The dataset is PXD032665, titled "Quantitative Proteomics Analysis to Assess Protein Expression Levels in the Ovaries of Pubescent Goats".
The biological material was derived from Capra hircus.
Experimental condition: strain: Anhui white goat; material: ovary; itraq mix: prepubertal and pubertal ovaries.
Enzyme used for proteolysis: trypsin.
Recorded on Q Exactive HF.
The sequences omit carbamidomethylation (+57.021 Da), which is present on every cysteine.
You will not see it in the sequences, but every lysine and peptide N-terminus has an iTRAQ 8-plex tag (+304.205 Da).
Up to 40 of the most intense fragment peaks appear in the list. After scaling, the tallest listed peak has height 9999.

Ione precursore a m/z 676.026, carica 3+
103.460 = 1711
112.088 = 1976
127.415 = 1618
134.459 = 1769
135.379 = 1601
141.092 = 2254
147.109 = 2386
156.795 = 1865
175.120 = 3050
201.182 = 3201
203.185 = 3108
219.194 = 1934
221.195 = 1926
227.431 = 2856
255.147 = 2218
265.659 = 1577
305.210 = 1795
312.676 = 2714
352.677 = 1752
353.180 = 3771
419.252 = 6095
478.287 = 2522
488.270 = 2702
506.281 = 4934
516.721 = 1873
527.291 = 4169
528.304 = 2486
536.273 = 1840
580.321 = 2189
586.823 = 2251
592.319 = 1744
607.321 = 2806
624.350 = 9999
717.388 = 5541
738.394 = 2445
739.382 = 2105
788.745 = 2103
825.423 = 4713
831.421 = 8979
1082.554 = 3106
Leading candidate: NSPNNISGISNPPGTPR 99%
Modified residues: only the fixed ones | Elemental formula: C78[13C]7H140N27[15N]O29 | Intensity explained: 61% | Cleavages seen: 10 of 16 | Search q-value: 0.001 | Measured neutral mass: 2025.056 Da
Marked peaks: 112.088 is immonium R-NH3, 175.120 is y1+, 255.147 is y2-NH3+, 305.210 is intact tag, 312.676 is y6++, 353.180 is PPGT internal, 419.252 is b1+, 478.287 is a2+, 488.270 is b2-H2O+, 506.281 is b2+, 527.291 is y5+, 607.321 is y6-NH3+, 624.350 is y6+, 717.388 is b4+, 738.394 is y7+, 825.423 is y8+, 831.421 is b5+, 1082.554 is y11+